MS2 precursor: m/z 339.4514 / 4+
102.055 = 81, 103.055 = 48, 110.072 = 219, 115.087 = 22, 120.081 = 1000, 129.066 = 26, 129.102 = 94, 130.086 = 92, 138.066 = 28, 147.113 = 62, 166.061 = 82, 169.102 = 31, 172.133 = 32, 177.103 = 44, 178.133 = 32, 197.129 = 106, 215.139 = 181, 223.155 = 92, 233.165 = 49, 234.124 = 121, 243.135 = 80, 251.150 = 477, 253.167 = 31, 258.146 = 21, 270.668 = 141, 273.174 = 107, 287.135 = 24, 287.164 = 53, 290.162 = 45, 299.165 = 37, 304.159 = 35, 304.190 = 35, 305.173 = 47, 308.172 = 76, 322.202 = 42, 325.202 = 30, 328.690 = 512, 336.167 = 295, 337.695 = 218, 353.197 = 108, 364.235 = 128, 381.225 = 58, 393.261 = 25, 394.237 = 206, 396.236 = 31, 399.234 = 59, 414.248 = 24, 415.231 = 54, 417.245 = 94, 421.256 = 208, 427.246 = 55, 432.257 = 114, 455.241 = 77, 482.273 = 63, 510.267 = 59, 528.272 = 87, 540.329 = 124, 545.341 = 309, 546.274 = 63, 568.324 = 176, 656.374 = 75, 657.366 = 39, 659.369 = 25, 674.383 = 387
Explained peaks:
147.113 → y1
432.257 → y3
545.341 → y4
273.174 → y4^2
674.383 → y5
337.695 → y5^2
394.237 → y6^2
251.150 → b2
364.235 → b3
421.256 → b4
568.324 → b5
129.102 → y1-18
130.086 → y1-17
258.146 → y2-18
414.248 → y3-18
415.231 → y3-17
656.374 → y5-18
328.690 → y5-18^2
223.155 → a2
393.261 → a4
540.329 → a5
215.139 → internal IE-28
243.135 → internal IE
308.172 → internal HLG
381.225 → internal EIR-18
399.234 → internal EIR
455.241 → internal HLGF
102.055 → imm(E)
110.072 → imm(H)
120.081 → imm(F)
Best match: LHLGFIEIREK
Estimated confidence: 80%
Not ruled out: LHLGFIQ[Deamidated]IREK 10%
Neutral mass: 1353.776 Da

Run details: Sampled organism(s): Homo sapiens. Conditions of this sample: method: Q Exactive, LC-MS/MS. The peptides come from proteins digested with trypsin. How were the ions fragmented? By HCD.